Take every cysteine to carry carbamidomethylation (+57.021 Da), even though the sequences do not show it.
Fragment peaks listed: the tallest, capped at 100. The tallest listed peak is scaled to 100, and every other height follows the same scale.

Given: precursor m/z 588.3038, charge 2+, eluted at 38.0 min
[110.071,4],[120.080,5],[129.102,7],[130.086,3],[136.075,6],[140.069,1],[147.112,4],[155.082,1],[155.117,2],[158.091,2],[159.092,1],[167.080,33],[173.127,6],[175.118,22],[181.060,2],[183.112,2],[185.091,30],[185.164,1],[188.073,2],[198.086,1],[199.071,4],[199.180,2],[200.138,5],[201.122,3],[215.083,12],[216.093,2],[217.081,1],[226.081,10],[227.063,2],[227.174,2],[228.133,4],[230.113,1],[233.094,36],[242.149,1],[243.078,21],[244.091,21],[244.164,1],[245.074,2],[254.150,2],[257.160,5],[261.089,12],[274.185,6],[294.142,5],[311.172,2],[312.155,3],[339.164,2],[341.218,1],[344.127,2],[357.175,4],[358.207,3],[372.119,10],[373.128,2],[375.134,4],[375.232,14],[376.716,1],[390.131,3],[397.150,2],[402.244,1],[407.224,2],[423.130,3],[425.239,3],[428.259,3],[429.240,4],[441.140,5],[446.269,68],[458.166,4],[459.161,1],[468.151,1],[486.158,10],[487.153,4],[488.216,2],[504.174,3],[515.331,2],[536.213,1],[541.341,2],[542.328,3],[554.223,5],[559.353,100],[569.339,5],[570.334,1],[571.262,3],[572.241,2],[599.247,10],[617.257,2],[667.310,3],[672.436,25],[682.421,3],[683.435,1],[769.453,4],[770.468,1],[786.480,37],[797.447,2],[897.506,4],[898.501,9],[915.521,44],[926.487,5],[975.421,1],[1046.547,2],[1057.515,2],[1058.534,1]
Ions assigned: 175.118 y1, 274.185 y2, 375.232 y3, 446.269 y4, 559.353 y5, 672.436 y6, 786.480 y7, 915.521 y8, 261.089 b2, 390.131 b3, 504.174 b4, 617.257 b5, 158.091 y1-NH3, 257.160 y2-NH3, 358.207 y3-NH3, 428.259 y4-H2O, 429.240 y4-NH3, 541.341 y5-H2O, 542.328 y5-NH3, 769.453 y7-NH3, 897.506 y8-H2O, 898.501 y8-NH3, 243.078 b2-H2O, 372.119 b3-H2O, 486.158 b4-H2O, 599.247 b5-H2O, 233.094 a2, 173.127 internal TV-CO, 183.112 internal TV-H2O, 199.180 internal II-CO, 200.138 internal NI-CO, 201.122 internal TV, 226.081 internal EN-H2O, 227.174 internal II, 228.133 internal NI, 244.091 internal EN, 339.164 internal ENI-H2O, 341.218 internal NII, 357.175 internal ENI, 375.134 internal MEN, 488.216 internal MENI
Putative IDs:
1. EMENIIATVR [0.99]
Theoretical neutral mass: 1174.6016 Da
Intensity explained: 71%
Bonds covered: 8 of 9
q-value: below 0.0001
Taxon: Homo sapiens
Order not shown by the fragments: E1-M2

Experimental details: The material is from Homo sapiens. Sample details: strain: A549; material: cell lysate immunoprecipitate; extract: anti-FLAG immunoprecipitation. Protein cleavage by trypsin. Mass spectrometer Orbitrap Exploris 480, fragmentation HCD.